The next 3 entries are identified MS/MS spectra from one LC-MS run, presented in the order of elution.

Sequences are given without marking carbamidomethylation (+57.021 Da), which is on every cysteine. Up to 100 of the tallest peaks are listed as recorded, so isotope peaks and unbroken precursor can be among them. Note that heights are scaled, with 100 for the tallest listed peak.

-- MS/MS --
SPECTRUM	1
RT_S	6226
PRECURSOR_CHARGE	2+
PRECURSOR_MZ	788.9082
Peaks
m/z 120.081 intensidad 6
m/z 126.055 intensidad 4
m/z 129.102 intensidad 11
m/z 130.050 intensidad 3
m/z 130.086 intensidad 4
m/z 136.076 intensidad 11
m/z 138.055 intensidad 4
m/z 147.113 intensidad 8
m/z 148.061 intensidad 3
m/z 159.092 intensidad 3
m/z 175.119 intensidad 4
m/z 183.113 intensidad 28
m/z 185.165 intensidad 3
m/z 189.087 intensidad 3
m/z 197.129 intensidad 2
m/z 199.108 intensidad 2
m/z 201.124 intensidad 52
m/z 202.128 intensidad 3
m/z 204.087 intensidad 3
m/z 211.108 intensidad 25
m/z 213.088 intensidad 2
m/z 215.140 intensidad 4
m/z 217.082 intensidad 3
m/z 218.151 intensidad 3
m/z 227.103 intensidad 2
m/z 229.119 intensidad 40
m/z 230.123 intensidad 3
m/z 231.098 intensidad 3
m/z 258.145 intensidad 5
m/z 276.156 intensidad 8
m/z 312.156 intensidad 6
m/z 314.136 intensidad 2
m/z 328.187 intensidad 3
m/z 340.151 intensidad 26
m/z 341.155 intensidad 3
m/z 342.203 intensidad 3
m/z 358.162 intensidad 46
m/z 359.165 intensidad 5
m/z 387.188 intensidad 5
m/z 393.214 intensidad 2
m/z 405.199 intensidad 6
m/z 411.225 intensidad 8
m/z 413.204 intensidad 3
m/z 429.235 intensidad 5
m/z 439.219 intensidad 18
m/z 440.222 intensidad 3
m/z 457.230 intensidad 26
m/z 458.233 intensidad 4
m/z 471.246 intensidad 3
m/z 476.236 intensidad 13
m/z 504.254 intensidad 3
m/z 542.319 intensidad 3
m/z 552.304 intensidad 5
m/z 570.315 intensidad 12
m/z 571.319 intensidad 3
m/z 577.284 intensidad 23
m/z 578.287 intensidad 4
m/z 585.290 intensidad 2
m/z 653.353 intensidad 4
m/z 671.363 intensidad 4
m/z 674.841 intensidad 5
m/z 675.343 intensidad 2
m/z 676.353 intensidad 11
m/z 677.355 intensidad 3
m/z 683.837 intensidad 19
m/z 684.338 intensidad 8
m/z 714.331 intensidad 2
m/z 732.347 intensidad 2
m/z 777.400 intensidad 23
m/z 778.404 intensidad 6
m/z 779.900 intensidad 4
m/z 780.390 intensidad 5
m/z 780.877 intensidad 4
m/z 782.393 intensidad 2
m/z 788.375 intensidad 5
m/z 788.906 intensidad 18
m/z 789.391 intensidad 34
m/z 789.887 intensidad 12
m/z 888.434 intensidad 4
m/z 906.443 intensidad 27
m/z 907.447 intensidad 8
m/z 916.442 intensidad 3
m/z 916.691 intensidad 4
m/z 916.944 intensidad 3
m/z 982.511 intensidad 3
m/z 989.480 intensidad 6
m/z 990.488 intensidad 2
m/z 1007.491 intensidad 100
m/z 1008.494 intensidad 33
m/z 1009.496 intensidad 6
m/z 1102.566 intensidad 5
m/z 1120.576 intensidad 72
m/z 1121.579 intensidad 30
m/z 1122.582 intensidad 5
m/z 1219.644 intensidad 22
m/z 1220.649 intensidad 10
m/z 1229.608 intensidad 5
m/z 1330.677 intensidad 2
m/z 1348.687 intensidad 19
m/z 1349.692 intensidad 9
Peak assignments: 147.113 (y1), 276.156 (y2), 405.199 (y3), 476.236 (y4), 577.284 (y5), 676.353 (y6), 777.400 (y7), 906.443 (y8), 1007.491 (y9), 504.254 (y9 2+), 1120.576 (y10), 1219.644 (y11), 1348.687 (y12), 674.841 (y12 2+), 229.119 (b2), 358.162 (b3), 457.230 (b4), 570.315 (b5), 671.363 (b6), 129.102 (y1-H2O), 130.086 (y1-NH3), 258.145 (y2-H2O), 387.188 (y3-H2O), 888.434 (y8-H2O), 989.480 (y9-H2O), 1102.566 (y10-H2O), 1330.677 (y12-H2O), 211.108 (b2-H2O), 340.151 (b3-H2O), 439.219 (b4-H2O), 552.304 (b5-H2O), 653.353 (b6-H2O), 782.393 (b7-H2O), 982.511 (b9-H2O), 201.124 (a2), 429.235 (a4), 542.319 (a5), 779.900 (prec-H2O 2+), 780.390 (prec-NH3 2+), 788.906 (prec 2+), 197.129 (internal-IT-H2O), 213.088 (internal-TE-H2O), 215.140 (internal-IT), 231.098 (internal-TE), 328.187 (internal-VEV), 342.203 (internal-EVI), 202.128 (a2 13C), 230.123 (b2 13C), 341.155 (b3-H2O 13C), 359.165 (b3 13C), 440.222 (b4-H2O 13C), 458.233 (b4 13C), 571.319 (b5 13C), 578.287 (y5 13C), 675.343 (y12 2+ 13C), 677.355 (y6 13C), 778.404 (y7 13C), 907.447 (y8 13C), 990.488 (y9-H2O 13C), 1008.494 (y9 13C), 1009.496 (y9 13C2), 1121.579 (y10 13C), 1122.582 (y10 13C2), 1220.649 (y11 13C), 1349.692 (y12 13C)
Best match: EVEVITETVTAEEK
Match confidence: 0.99
Also possible: none close

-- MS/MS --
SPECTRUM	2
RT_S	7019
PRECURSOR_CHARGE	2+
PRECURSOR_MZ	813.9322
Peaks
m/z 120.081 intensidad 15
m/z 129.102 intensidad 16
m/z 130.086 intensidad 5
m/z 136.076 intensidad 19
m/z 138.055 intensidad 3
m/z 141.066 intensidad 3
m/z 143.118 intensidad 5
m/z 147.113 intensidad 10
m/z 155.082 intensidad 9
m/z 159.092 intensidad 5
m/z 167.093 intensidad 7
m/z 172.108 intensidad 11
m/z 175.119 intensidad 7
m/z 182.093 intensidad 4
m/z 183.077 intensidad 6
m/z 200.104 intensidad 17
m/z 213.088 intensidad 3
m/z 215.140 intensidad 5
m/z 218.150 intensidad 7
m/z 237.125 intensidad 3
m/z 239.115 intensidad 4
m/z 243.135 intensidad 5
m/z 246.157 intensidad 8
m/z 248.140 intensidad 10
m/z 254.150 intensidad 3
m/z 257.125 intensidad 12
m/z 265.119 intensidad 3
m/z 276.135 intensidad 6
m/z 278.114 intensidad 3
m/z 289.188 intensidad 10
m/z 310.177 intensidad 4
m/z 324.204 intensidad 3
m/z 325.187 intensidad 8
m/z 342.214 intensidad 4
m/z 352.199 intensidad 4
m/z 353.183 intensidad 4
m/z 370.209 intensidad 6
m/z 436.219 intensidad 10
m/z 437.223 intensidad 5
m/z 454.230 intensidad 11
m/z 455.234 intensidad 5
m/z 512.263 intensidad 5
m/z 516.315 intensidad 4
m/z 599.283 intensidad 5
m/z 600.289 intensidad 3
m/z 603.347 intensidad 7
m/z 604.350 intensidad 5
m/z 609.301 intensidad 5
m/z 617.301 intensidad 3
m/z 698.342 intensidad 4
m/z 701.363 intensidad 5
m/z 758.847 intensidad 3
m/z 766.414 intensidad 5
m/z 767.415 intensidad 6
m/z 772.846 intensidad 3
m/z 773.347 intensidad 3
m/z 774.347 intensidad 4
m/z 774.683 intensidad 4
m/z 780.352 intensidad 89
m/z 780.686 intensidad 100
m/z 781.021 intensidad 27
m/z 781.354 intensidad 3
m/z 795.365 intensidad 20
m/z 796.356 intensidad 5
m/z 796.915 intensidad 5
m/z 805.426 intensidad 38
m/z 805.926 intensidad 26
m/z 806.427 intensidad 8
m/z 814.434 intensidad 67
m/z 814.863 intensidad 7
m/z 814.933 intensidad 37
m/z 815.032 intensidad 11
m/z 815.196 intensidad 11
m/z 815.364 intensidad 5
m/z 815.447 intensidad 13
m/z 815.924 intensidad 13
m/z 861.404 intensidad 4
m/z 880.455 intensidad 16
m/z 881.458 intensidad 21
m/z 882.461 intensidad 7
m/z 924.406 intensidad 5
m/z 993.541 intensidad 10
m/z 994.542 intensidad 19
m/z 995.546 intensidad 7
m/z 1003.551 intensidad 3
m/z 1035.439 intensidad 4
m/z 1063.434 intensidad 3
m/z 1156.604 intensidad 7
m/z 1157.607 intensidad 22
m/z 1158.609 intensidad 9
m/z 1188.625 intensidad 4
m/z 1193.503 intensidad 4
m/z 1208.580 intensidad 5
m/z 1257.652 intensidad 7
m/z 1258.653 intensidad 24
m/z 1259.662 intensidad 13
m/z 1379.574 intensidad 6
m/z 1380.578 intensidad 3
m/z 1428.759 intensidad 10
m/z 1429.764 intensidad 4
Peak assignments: 147.113 (y1), 218.150 (y2), 289.188 (y3), 516.315 (y5), 603.347 (y6), 766.414 (y7), 880.455 (y8), 993.541 (y9), 1156.604 (y10), 1257.652 (y11), 200.104 (b2), 257.125 (b3), 370.209 (b4), 129.102 (y1-H2O), 130.086 (y1-NH3), 182.093 (b2-H2O), 183.077 (b2-NH3), 239.115 (b3-H2O), 352.199 (b4-H2O), 353.183 (b4-NH3), 454.230 (b5-NH3), 172.108 (a2), 342.214 (a4), 136.076 (imm Y), 455.234 (b5-NH3 13C), 604.350 (y6 13C)
Best match: QAGLTYINYSNIAAK
Match confidence: 0.99
Also possible: none close

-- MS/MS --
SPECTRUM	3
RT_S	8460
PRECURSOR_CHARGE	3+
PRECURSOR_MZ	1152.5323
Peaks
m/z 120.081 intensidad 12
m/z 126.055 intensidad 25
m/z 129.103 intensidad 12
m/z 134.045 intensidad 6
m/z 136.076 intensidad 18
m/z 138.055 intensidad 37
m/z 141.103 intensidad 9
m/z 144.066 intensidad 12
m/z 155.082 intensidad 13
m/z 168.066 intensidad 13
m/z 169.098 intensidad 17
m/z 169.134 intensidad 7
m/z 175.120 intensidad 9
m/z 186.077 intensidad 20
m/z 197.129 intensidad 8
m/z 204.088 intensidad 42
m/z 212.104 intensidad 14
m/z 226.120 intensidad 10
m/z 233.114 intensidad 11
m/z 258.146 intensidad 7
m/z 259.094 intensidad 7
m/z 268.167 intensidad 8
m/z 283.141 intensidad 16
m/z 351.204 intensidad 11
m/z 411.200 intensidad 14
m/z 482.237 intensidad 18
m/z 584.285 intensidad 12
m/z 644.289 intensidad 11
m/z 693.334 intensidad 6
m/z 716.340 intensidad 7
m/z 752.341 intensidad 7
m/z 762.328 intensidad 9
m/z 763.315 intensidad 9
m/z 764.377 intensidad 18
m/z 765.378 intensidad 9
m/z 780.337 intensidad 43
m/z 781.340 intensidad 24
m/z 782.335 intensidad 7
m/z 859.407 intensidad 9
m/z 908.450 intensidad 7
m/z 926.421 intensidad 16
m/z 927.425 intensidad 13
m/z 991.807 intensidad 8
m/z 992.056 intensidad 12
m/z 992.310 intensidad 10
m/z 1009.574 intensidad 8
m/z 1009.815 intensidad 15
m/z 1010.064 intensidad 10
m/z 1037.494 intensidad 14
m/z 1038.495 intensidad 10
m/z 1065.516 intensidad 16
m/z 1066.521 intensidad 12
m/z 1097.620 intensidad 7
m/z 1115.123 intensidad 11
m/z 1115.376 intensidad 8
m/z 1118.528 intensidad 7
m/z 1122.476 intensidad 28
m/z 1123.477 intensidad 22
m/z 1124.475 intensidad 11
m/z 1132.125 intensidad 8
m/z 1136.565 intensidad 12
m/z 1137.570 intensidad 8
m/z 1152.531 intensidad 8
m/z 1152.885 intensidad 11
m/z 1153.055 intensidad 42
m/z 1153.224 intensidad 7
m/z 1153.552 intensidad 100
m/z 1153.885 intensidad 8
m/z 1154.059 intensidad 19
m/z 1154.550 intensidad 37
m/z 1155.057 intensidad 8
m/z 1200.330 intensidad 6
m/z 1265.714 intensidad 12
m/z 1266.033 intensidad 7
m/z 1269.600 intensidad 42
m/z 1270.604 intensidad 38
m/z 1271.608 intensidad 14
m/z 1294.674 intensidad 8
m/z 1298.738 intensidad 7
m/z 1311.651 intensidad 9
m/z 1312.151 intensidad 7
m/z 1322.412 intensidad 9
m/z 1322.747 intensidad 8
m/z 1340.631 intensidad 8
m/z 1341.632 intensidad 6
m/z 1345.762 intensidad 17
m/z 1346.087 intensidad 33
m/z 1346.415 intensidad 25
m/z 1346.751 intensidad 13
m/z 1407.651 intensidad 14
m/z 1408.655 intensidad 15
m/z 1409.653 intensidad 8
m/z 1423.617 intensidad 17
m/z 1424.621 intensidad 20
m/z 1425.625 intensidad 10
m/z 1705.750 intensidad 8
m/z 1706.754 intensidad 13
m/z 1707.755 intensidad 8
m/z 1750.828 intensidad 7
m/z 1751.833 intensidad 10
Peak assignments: 134.045 (y1), 233.114 (y2), 859.407 (y8), 1269.600 (y14), 1340.631 (y15), 1750.828 (y21), 780.337 (b8), 1122.476 (b12), 1423.617 (b15), 1705.750 (b19), 716.340 (b8-CH4SO), 762.328 (b8-H2O), 763.315 (b8-NH3), 752.341 (a8), 1152.531 (prec 3+), 212.104 (internal-PGG), 226.120 (internal-GAP), 283.141 (internal-PGGA), 411.200 (internal-PGAGGA), 120.081 (imm F), 136.076 (imm Y), 781.340 (b8 13C), 1123.477 (b12 13C), 1124.475 (b12 13C2), 1270.604 (y14 13C), 1271.608 (y14 13C2), 1341.632 (y15 13C), 1424.621 (b15 13C), 1425.625 (b15 13C2), 1706.754 (b19 13C), 1707.755 (b19 13C2), 1751.833 (y21 13C)
Best match: M[Oxidation]YQGAGGVPGGMPGFPGGAPGAGGAAPGAGGAGPTIEEVD
Match confidence: 0.90
Also possible: none close
Protein match: Heat shock 70 kDa protein cognate 4 (BmHSC70-4, Q8N0P2); Taxon: Bombyx mori

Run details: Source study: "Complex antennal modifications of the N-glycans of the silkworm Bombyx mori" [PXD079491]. Material from Bombyx mori was analysed. Silkworm proteins, HILIC-enriched and trypsin-digested in solution (or gel bands in-gel digested), run on an Ultimate 3000 nano-HPLC with PepMap precolumn and a Q Exactive HF by LC-MS/MS. Enzymatic digestion was performed using trypsin. MS/MS on Q Exactive HF, fragmentation by HCD.